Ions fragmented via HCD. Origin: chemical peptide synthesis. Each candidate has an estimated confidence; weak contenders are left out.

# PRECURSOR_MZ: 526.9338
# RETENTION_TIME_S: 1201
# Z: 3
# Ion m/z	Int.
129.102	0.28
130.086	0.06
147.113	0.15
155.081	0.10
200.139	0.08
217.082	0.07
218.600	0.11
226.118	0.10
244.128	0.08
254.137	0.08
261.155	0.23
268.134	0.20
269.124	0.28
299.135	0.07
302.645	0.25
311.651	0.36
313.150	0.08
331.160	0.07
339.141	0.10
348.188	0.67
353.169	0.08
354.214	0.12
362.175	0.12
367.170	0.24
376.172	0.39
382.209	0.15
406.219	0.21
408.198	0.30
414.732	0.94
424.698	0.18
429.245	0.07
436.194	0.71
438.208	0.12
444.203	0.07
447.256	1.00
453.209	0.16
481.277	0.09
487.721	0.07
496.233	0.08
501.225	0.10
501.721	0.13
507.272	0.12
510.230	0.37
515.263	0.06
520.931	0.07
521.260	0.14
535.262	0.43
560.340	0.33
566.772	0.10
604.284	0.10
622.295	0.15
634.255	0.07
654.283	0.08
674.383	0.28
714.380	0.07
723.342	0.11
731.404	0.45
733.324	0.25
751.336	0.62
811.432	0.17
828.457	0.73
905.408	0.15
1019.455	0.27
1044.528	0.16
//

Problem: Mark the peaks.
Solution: 129.102 [y1-18], 130.086 [y1-17], 147.113 [y1], 155.081 [int. PG], 217.082 [int. SE], 218.600 [b4^2], 244.128 [y2-17], 261.155 [y2], 268.134 [b5^2], 269.124 [int. PGN], 299.135 [b3], 302.645 [b6-18^2], 311.651 [b6^2], 331.160 [y3-17], 339.141 [int. SNH], 348.188 [y3], 367.170 [b7-18^2], 376.172 [b7^2], 382.209 [int. PGNI], 406.219 [y8-17^2], 408.198 [a4], 414.732 [y8^2], 424.698 [b8^2], 429.245 [y4-18], 436.194 [b4], 438.208 [int. SNHV], 444.203 [b9-18^2], 447.256 [y4], 453.209 [b9^2], 481.277 [int. PGNIV], 501.225 [b10-18^2], 501.721 [b10-17^2], 510.230 [b10^2], 520.931 [precursor-18^3], 521.260 [precursor-17^3], 535.262 [b5], 560.340 [y5], 566.772 [b11^2], 604.284 [b6-18], 622.295 [b6], 674.383 [y6], 714.380 [y7-17], 723.342 [a7], 731.404 [y7], 733.324 [b7-18], 751.336 [b7], 811.432 [y8-17], 828.457 [y8], 905.408 [b9], 1019.455 [b10], 1044.528 [y10]

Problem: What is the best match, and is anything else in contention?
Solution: PSNHVSEPGNIVSNK - secure, 99%

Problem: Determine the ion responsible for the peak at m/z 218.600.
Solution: The ion at m/z 218.600 is b4^2, corresponding to the first 4 residues (PSNH), charge 2+.

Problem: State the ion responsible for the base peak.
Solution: The m/z 447.256 peak is y4, meaning the last 4 residues (VSNK), charge 1+.